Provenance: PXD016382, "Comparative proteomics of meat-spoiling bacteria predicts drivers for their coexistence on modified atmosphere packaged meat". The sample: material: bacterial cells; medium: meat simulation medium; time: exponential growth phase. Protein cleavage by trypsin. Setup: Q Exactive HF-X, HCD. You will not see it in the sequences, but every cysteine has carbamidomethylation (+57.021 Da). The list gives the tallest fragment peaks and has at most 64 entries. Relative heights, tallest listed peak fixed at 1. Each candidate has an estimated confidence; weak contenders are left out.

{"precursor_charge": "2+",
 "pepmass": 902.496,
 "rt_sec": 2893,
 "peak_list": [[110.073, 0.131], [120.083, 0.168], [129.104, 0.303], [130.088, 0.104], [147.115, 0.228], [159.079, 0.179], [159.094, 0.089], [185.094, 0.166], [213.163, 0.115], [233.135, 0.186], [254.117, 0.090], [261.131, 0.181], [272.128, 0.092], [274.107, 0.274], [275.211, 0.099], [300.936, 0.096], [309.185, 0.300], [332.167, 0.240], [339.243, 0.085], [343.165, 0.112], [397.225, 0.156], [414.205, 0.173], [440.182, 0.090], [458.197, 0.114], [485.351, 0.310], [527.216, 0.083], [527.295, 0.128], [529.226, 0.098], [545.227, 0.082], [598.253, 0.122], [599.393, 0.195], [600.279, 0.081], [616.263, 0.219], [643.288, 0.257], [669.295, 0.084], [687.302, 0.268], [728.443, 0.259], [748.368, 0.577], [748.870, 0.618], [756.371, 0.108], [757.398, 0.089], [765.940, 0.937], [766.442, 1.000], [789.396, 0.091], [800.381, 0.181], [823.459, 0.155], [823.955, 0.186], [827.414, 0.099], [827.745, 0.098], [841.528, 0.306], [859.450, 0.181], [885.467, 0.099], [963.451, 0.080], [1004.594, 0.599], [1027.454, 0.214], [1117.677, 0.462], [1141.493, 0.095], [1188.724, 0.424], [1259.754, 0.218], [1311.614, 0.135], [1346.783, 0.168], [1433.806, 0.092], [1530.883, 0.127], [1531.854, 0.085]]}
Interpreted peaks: 147.115: y1, 275.211: y2, 485.351: y4, 599.393: y5, 728.443: y6, 841.528: y7, 1004.594: y8, 1117.677: y9, 1188.724: y10, 1259.754: y11, 1346.783: y12, 1433.806: y13, 1530.883: y14, 765.940: y14 2+, 823.459: y15 2+, 159.079: b2, 274.107: b3, 458.197: b5, 545.227: b6, 616.263: b7, 687.302: b8, 800.381: b9, 963.451: b10, 129.104: y1-H2O, 130.088: y1-NH3, 440.182: b5-H2O, 527.216: b6-H2O, 598.253: b7-H2O, 669.295: b8-H2O, 185.094: internal-PS, 254.117: internal-PSS-H2O, 272.128: internal-PSS, 339.243: internal-PLK, 343.165: internal-PSSA, 414.205: internal-PSSAA, 766.442: y14 2+ isotope, 823.955: y15 2+ isotope
Peptide call: SADPSSAALYIENPLKK - 90%
Modified residues: none
Calculated monoisotopic mass: 1802.9414 Da
Intensity explained: 65%
Bond coverage: 14 of 16
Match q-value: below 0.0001
Residues the ladder does not order: S1-A2, P14-L15